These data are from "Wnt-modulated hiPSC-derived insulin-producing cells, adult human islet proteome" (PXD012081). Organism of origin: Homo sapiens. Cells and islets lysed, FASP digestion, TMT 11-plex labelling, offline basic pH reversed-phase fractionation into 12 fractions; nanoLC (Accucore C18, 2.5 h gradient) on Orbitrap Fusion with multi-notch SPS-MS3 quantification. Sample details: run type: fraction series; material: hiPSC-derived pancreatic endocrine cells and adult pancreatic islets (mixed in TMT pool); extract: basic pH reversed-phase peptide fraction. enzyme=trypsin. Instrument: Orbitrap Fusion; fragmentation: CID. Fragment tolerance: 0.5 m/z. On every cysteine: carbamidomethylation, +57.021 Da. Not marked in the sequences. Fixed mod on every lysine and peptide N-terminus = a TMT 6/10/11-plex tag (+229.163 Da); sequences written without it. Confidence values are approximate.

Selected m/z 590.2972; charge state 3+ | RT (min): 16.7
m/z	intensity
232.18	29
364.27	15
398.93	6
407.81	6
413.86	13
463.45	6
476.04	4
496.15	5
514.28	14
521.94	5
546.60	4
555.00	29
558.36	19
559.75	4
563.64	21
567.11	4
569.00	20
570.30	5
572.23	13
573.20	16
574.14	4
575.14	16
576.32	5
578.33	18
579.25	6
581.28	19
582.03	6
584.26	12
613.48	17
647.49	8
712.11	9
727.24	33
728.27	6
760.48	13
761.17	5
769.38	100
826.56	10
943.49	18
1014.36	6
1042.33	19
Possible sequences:
  NGLVNSEVHNEDGR: 0.99
PTMs: only the fixed ones; Elemental formula: C69[13C]4H118N23[15N]O27; Theoretical neutral mass: 1767.8703 Da; Backbone bonds with an ion: 8 of 13; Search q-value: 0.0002; Source protein: Transmembrane protein 106B (TMEM106B, Q9NUM4); Precursor neutral mass: 1767.870 Da; Residues the ladder does not order: N1-L3, S6-E7, H9-N10, G13-R14
Explained peaks: {"232.18": "y2", "364.27": "y6²⁺ or b5²⁺", "413.86": "y7²⁺", "463.45": "b7-H2O²⁺", "496.15": "b3-H2O", "514.28": "b3", "572.23": "y5-H2O", "573.20": "y5-NH3", "574.14": "y5-NH3 iso1", "581.28": "b9-H2O²⁺", "584.26": "p-H2O³⁺", "613.48": "b4", "647.49": "b10²⁺", "712.11": "b11²⁺", "727.24": "y6", "728.27": "y6 iso1", "760.48": "b12-H2O²⁺", "769.38": "b12²⁺", "826.56": "y7", "943.49": "b7", "1042.33": "y9"}